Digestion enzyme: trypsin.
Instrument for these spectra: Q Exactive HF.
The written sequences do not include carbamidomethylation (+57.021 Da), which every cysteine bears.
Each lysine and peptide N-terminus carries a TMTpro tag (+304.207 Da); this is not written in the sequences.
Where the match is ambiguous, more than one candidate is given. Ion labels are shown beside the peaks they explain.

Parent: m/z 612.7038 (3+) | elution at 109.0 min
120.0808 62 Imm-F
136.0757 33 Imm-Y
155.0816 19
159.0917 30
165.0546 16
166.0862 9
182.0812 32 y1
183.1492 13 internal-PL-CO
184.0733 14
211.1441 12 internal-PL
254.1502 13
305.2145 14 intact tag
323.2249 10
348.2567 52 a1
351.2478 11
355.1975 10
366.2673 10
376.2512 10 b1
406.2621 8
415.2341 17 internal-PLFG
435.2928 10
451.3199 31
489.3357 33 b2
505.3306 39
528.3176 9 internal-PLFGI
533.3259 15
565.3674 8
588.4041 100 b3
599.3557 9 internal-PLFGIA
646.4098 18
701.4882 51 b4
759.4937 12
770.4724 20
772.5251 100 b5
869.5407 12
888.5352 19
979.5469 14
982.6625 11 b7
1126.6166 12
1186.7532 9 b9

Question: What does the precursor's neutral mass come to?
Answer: Multiplying (m/z − 1.00728) by 3 gives a neutral mass of 1835.090 Da.

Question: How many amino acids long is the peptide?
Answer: The peptide has 15 residues.

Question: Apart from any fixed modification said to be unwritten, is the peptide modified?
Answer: No, nothing to report.

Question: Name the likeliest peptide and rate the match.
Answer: ALVIAPLFGIAQGVY - 99%